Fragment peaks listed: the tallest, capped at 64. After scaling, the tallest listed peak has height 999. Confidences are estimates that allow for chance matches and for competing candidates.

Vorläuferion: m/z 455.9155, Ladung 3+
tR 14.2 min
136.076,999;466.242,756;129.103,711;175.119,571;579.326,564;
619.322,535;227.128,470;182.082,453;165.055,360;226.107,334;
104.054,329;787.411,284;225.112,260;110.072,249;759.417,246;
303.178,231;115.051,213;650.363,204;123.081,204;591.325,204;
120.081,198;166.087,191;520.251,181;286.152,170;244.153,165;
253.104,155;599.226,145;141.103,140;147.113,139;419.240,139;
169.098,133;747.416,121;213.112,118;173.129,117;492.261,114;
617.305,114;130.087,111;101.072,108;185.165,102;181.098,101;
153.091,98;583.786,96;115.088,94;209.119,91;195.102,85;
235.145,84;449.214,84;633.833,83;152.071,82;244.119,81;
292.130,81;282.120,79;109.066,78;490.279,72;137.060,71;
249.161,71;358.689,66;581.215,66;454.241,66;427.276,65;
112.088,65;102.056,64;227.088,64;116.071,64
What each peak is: {"175.119": "y1", "303.178": "y2", "466.242": "y3", "579.326": "y4", "650.363": "y5", "747.416": "y6", "633.833": "y10^2", "419.240": "b3", "490.279": "b4", "619.322": "b5", "358.689": "b6^2", "787.411": "b7", "286.152": "y2-NH3", "449.214": "y3-NH3", "225.112": "y3-NH3^2", "235.145": "a2", "591.325": "a5", "759.417": "a7", "141.103": "int. PA-CO", "169.098": "int. PA", "292.130": "int. YQ", "454.241": "int. RAEP", "520.251": "int. YRAE", "101.072": "imm(Q)", "102.056": "imm(E)", "112.088": "imm(R-NH3)", "136.076": "imm(Y)"}
Top candidate: VYRAEPALYQR
Estimated confidence: confident
Mods: none
Formula: C62H96N18O17
Calculated mass: 1364.7201 Da
Precursor mass error: +3.4 ppm
Taxon: Nitrospira moscoviensis
Residues whose order the peaks leave open: Y2-R3

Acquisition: The sample was prepared from Nitrospira moscoviensis. Sample details: strain: M-1; genome: NZ_CP011801.1; material: cells; medium: NOB mineral salts medium with nitrite; setting: membrane bioreactor, steady state; extract: membrane protein fraction (DDM solubilised). Peptides were produced with trypsin as the protease. Recorded on Q Exactive.